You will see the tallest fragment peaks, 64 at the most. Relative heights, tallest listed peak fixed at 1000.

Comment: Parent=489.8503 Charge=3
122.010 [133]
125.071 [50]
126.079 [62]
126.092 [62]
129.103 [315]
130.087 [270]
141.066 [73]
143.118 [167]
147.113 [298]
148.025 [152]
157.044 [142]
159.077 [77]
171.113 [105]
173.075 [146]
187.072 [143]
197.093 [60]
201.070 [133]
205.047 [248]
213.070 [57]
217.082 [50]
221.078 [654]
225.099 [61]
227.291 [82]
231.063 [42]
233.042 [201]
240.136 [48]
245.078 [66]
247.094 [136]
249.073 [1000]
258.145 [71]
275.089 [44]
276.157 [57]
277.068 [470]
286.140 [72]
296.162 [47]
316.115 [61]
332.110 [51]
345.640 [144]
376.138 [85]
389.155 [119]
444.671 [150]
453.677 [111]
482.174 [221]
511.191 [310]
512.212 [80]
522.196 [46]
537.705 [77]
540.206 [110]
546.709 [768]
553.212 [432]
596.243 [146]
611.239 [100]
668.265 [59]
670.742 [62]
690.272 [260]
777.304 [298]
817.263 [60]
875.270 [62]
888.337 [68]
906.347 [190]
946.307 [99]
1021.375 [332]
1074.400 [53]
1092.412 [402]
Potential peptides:
  [Delta:H(2)C(2)]-TC[Methylthio]VADESHAGC[Methylthio]EK (confidence 80%)
Observed mass: 1466.529 Da
Labelled peaks: 129.103: y1-H2O; 130.087: y1-NH3; 143.118: int. VA-CO; 147.113: y1; 159.077: int. AD-CO; 171.113: int. VA; 187.072: int. AD; 217.082: int. ES; 225.099: int. SH; 245.078: int. DE; 249.073: a2; 258.145: y2-H2O; 276.157: y2; 277.068: b2; 286.140: int. VAD; 316.115: int. ADE; 332.110: int. DES; 345.640: y6^2; 376.138: b3; 389.155: y7^2; 444.671: y8-H2O^2; 453.677: y8^2; 482.174: y4; 511.191: y9^2; 522.196: b10^2; 537.705: y10-H2O^2; 546.709: y10^2; 553.212: y5; 596.243: y11^2; 670.742: y12^2; 690.272: y6; 777.304: y7; 888.337: y8-H2O; 906.347: y8; 1021.375: y9; 1074.400: y10-H2O; 1092.412: y10

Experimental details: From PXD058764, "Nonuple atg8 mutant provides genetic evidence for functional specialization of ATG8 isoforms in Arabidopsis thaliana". The sample originates from Arabidopsis thaliana. Experimental condition: strain: Col-0; material: seedlings, 7-day-old; extract: streptavidin pull-down of biotinylated proteins, on-bead trypsin digest. Proteins were subjected to digestion with trypsin. Instrument = Orbitrap Exploris 480; fragmentation = HCD.